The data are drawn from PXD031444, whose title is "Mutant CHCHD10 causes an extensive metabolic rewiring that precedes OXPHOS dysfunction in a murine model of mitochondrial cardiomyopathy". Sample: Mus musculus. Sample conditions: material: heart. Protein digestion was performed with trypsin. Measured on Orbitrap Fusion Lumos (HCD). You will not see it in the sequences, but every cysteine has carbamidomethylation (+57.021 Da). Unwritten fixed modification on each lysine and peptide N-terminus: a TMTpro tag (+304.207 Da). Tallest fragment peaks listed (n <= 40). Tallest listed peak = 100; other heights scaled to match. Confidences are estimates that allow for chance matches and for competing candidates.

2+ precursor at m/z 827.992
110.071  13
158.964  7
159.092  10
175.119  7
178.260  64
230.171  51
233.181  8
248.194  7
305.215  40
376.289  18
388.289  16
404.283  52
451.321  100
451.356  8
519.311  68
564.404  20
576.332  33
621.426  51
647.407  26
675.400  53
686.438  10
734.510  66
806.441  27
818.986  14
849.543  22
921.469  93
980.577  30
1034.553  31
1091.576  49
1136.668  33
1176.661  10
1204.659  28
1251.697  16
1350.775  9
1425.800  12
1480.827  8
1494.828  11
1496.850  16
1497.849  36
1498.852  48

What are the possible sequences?
#1 VDGVMDLGIK: near certain

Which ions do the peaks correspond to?
305.215 -> intact tag, 376.289 -> a1, 404.283 -> b1, 451.321 -> y1, 519.311 -> b2, 564.404 -> y2, 576.332 -> b3, 621.426 -> y3, 647.407 -> a4, 675.400 -> b4, 734.510 -> y4, 806.441 -> b5, 818.986 -> precursor-H2O^2+, 849.543 -> y5, 921.469 -> b6, 980.577 -> y6, 1034.553 -> b7, 1091.576 -> b8, 1136.668 -> y8, 1176.661 -> a9, 1204.659 -> b9, 1251.697 -> y9